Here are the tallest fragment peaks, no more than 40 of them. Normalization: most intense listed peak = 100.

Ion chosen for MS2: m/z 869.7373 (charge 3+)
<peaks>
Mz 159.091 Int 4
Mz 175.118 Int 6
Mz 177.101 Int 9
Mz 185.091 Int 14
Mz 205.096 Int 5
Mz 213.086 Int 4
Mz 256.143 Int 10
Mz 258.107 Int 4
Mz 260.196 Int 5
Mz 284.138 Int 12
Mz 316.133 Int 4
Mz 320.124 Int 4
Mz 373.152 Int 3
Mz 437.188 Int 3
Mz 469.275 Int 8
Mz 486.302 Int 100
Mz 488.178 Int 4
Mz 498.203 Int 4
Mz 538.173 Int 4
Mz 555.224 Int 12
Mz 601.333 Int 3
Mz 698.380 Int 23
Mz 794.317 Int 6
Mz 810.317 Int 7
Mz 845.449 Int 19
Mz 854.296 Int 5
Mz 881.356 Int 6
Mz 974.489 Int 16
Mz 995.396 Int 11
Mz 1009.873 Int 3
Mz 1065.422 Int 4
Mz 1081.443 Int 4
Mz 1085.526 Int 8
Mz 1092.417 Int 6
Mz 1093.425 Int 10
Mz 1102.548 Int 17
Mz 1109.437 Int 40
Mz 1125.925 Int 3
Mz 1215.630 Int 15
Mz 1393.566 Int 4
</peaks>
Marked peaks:
175.118  y1 +R
486.302  y4 +PIT
601.333  y5 +D
698.380  y6 +P
845.449  y7 +F
974.489  y8 +E
1102.548  y9 +Q
1215.630  y10 +L
185.091  b2 +[Delta:H(2)C(2)]-TG
316.133  b3 +M
373.152  b4 +G
488.178  b5 +D
810.317  b8 +GQH
881.356  b9 +A
995.396  b10 +N
498.203  b10^2+
1109.437  b11 +N
555.224  b11^2+
469.275  y4-NH3
1085.526  y9-NH3
1092.417  b11-NH3
1081.443  a11
213.086  internal PD
256.143  internal PW-CO
258.107  internal QE
284.138  internal PW
437.188  internal HANN
159.091  imm(W)
Top candidate: [Delta:H(2)C(2)]-TGMGDGQHANNPWLQEFPDPITR
Match probability: 0.80
Lower-ranked matches: nothing close
Neutral mass: 2606.190 Da

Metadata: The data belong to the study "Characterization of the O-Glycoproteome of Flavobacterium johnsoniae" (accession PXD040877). The sample is from Flavobacterium johnsoniae UW101. Digestion enzyme: trypsin. Mass spectrometer: Orbitrap Fusion Lumos.